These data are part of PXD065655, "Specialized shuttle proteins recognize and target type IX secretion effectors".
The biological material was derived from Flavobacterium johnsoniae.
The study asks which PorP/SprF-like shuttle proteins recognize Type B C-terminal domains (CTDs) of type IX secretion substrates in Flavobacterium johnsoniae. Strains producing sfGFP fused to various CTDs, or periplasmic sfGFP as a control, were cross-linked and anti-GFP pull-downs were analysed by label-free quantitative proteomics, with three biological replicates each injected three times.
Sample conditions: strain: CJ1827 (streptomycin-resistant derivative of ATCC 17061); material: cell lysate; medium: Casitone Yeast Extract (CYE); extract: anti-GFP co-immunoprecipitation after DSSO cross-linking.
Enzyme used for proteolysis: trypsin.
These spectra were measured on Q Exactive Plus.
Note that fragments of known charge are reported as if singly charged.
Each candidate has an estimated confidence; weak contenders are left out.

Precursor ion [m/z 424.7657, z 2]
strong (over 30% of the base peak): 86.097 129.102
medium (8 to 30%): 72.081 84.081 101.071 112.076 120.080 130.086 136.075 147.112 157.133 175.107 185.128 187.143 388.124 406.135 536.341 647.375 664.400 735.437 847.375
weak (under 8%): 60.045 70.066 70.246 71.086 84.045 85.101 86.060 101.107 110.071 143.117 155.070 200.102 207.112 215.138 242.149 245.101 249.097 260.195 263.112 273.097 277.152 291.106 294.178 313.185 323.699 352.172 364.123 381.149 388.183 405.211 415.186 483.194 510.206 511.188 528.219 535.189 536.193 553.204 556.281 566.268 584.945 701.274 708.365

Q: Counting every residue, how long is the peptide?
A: It contains 7 residues.

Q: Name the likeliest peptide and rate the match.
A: LAQIYLK
Estimated confidence: confident, 98%

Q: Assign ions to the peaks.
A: Imm-L/I 86.097 | y_1-H2O 129.102 | Imm-K-NH3 84.081 | y_1 147.112 | a_2 157.133 | y_6 735.437 | y_1-NH3 130.086 | y_5 664.400 | b_2 185.128 | y_5-NH3 647.375 | Imm-Q 101.071 | Imm-Y 136.075 | y_4 536.341 | y_2 260.195 | b_3 313.185 | AQ internal 200.102 | QIY internal 405.211 | IY internal 277.152 | Imm-Q-NH3 84.045 | QI internal 242.149 | Imm-K 101.107

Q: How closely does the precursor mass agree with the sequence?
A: Taking 424.7656 as the calculated m/z, the error equals +0.1 ppm.

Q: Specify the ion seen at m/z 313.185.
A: m/z 313.185, ion b_3, the first 3 residues (LAQ), charge 1+.

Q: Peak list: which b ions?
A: b2 and b3.